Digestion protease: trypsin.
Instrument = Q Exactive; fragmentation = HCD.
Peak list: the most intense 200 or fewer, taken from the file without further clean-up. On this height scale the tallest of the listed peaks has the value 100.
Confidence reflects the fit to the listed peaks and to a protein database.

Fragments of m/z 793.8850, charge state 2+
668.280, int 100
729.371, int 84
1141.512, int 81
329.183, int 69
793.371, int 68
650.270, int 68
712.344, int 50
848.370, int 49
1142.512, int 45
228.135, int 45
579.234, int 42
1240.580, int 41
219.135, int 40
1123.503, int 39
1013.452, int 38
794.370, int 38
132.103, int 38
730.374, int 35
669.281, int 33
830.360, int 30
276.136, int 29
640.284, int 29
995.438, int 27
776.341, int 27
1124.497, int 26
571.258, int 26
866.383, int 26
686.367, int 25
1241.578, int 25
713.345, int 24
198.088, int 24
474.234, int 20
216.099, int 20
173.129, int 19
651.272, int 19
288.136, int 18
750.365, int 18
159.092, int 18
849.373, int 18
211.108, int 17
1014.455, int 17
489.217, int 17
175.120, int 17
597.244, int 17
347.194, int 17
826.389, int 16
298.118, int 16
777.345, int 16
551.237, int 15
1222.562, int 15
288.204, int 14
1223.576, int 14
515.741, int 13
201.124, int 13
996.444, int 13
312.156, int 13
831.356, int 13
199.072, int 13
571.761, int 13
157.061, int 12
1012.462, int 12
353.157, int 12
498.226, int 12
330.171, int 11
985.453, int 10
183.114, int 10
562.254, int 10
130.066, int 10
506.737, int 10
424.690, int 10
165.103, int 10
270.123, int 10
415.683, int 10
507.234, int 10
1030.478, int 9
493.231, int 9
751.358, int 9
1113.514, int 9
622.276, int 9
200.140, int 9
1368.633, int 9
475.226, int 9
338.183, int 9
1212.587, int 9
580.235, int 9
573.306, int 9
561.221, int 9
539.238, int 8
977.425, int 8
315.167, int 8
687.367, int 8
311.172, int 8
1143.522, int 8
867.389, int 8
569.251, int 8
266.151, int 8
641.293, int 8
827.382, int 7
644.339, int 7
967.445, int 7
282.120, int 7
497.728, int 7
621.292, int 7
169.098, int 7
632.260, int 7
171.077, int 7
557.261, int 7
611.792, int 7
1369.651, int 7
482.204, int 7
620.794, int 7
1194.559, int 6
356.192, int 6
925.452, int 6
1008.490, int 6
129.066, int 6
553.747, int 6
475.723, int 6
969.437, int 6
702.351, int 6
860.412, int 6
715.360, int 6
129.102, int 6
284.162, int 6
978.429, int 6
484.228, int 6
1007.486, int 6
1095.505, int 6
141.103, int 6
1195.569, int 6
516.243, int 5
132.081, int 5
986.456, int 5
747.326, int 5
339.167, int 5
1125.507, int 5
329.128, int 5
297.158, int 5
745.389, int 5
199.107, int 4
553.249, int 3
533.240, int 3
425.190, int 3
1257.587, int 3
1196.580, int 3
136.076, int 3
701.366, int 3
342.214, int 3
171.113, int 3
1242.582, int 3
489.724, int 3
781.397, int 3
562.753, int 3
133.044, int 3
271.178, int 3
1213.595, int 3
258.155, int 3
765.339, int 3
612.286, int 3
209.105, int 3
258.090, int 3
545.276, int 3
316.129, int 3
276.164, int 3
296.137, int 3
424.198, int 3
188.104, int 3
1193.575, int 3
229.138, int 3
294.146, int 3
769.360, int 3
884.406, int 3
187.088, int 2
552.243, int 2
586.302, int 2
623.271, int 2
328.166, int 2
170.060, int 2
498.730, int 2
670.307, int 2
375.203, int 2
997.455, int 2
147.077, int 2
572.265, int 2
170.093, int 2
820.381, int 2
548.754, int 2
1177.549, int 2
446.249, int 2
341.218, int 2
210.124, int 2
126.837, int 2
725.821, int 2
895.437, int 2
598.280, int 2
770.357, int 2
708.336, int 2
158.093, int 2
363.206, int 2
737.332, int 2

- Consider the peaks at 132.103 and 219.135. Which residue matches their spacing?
  Gap of 87.032 observed, consistent with residue mass 87.032 for serine (S).

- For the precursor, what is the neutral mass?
  The calculation (m/z − 1.00728) × 2 returns 1585.755 Da.

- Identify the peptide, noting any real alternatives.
  1. EWGSHAPTFQVQSI (0.99)

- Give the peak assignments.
  132.103 [y1], 219.135 [y2], 347.194 [y3], 729.371 [y13²⁺], 316.129 [b2], 597.244 [b5], 668.280 [b6], 765.339 [b7], 866.383 [b8], 1013.452 [b9], 1141.512 [b10], 571.258 [b10²⁺], 1240.580 [b11], 620.794 [b11²⁺], 1368.633 [b12], 201.124 [y2-H2O], 329.183 [y3-H2O], 330.171 [y3-NH3], 298.118 [b2-H2O], 579.234 [b5-H2O], 650.270 [b6-H2O], 747.326 [b7-H2O], 848.370 [b8-H2O], 424.690 [b8-H2O²⁺], 995.438 [b9-H2O], 498.226 [b9-H2O²⁺], 1123.503 [b10-H2O], 562.254 [b10-H2O²⁺], 1222.562 [b11-H2O], 611.792 [b11-H2O²⁺], 288.136 [a2], 569.251 [a5], 640.284 [a6], 985.453 [a9], 1113.514 [a10], 1212.587 [a11], 141.103 [internal AP-CO], 169.098 [internal AP], 171.113 [internal PT-CO], 188.104 [internal QS-CO], 198.088 [internal QS-H2O], 199.107 [internal PT], 200.140 [internal QV-CO], 209.105 [internal HA], 216.099 [internal QS], 228.135 [internal QV], 276.136 [internal FQ], 282.120 [internal GSH], 296.137 [internal SHA], 297.158 [internal VQS-H2O], 315.167 [internal VQS], 353.157 [internal GSHA], 356.192 [internal QVQ], 375.203 [internal FQV], 474.234 [internal PTFQ], 573.306 [internal PTFQV], 701.366 [internal PTFQVQ], 159.092 [imm. W], 229.138 [internal QV+i], 425.190 [b8-H2O²⁺+i], 498.730 [b9-H2O²⁺+i], 562.753 [b10-H2O²⁺+i], 571.761 [b10²⁺+i], 572.265 [b10²⁺+2i], 580.235 [b5-H2O+i], 621.292 [b11²⁺+i], 641.293 [a6+i], 651.272 [b6-H2O+i], 669.281 [b6+i], 849.373 [b8-H2O+i], 867.389 [b8+i], 986.456 [a9+i], 996.444 [b9-H2O+i], 997.455 [b9-H2O+2i], 1014.455 [b9+i], 1124.497 [b10-H2O+i], 1125.507 [b10-H2O+2i], 1142.512 [b10+i], 1143.522 [b10+2i], 1213.595 [a11+i], 1223.576 [b11-H2O+i], 1241.578 [b11+i], 1242.582 [b11+2i]

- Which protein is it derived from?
  Beta-crystallin A4 (CRYBA4, P53673), residues 178 to 191.

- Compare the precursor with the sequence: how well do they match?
  The mass error is +1.9 ppm, as the calculated m/z is 793.8835.

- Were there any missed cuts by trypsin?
  No missed cleavages.